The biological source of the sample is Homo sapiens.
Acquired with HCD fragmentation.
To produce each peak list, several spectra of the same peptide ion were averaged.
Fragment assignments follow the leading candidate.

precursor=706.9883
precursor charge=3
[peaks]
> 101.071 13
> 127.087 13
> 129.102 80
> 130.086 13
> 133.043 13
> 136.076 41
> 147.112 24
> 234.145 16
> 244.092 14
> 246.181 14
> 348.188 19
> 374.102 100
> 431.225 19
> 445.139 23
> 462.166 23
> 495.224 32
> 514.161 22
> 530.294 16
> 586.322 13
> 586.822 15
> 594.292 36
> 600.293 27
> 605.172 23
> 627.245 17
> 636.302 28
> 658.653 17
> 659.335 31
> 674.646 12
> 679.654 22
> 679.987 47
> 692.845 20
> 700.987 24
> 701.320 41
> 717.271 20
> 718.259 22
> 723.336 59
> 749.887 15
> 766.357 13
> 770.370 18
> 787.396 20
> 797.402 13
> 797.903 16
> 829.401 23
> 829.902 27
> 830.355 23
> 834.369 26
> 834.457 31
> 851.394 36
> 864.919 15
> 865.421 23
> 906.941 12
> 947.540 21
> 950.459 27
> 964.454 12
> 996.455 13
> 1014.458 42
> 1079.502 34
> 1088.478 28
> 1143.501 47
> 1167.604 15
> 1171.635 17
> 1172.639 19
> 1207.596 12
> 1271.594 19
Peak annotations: 101.071 a1 | 129.102 y1-18 | 130.086 y1-17 | 133.043 imm. C(cam) | 136.076 imm. Y | 147.112 y1 | 234.145 y2 | 244.092 b2 | 348.188 y3 | 374.102 b3-17 | 431.225 y4-64 | 445.139 b4-17 | 462.166 b4 | 495.224 y4 | 530.294 y5-64 | 594.292 y5 | 605.172 b5-17 | 636.302 y10(2+) | 659.335 y6-64 | 692.845 y11(2+) | 700.987 p-18(3+) | 701.320 p-17(3+) | 717.271 b6-18 | 718.259 b6-17 | 723.336 y6 | 787.396 y7-64 | 797.402 y13-64(2+) | 797.903 y13-64(2+) 13C | 829.401 y13(2+) | 829.902 y13(2+) 13C | 830.355 b7-18 | 834.369 y7-17 | 851.394 y7 | 864.919 y14(2+) | 865.421 y14(2+) 13C | 950.459 y8-64 | 996.455 y8-18 | 1014.458 y8 | 1079.502 y9-64 | 1088.478 b9-17 | 1143.501 y9 | 1207.596 y10-64 | 1271.594 y10
Leading candidate: QDM[Oxidation]AC[Carbamidomethyl]LLKEYQEVM[Oxidation]NSK (0.99)
Modifications: oxidation on M3, carbamidomethylation on C5 and oxidation on M14
Elemental formula: C87H143N23O32S3
Share of listed intensity explained: 75%
Backbone bonds with an ion: 14 of 16
Order not fixed by the main ion series: Q1-D2, C5-L6